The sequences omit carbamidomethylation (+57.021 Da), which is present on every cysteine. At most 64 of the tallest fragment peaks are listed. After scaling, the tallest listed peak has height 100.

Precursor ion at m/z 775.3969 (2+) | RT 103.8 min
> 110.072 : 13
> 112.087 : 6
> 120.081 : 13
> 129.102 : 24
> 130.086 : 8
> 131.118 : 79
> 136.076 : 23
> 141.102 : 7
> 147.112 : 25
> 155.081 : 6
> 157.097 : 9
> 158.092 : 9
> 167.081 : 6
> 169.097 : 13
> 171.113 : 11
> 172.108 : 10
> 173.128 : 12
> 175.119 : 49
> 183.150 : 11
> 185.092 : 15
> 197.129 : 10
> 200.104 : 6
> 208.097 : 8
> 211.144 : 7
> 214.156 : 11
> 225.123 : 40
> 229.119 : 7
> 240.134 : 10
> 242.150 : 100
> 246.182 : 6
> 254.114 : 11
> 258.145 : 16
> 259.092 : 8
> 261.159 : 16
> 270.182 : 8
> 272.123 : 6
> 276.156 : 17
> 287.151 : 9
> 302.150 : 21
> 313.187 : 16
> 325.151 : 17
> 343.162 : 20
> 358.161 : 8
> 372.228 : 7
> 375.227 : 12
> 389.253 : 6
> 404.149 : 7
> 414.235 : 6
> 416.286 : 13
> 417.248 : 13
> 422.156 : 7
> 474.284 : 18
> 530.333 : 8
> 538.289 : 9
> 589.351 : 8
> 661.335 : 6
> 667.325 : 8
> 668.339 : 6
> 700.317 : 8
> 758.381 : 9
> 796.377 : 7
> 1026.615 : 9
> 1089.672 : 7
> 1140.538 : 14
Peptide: LQAPSSAVEEYVEK, probability 0.99
Modified residues: none
Precursor mass error: +7.8 ppm
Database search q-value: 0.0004
Protein match: AAA+ ATPase domain-containing protein (CHLRE_14g627576v5, A0A2K3CYE9)
Order not shown by the fragments: L1-Q2, S5-V8
Interpreted peaks: {"129.10": "y(1)-H2O+", "130.09": "y(1)-NH3+", "136.08": "immonium Y", "147.11": "y(1)+", "214.16": "a(2)+", "225.12": "b(2)-NH3+", "242.15": "b(2)+", "254.11": "int(PSS-H2O)", "258.15": "y(2)-H2O+", "272.12": "int(PSS)", "276.16": "y(2)+", "313.19": "b(3)+", "343.16": "int(APSS)", "358.16": "int(VEE)", "375.23": "y(3)+", "422.16": "int(EEY)", "538.29": "y(4)+", "667.33": "y(5)+", "796.38": "y(6)+", "1140.54": "y(10)+"}

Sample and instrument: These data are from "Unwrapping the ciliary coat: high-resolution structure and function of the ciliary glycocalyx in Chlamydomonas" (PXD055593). Organism of origin: Chlamydomonas reinhardtii. Sample conditions: strain: M32; genotype: wild type; material: isolated cilia. Protease used: trypsin. The peptide ions were fragmented by HCD; the mass spectrometer was Q Exactive HF.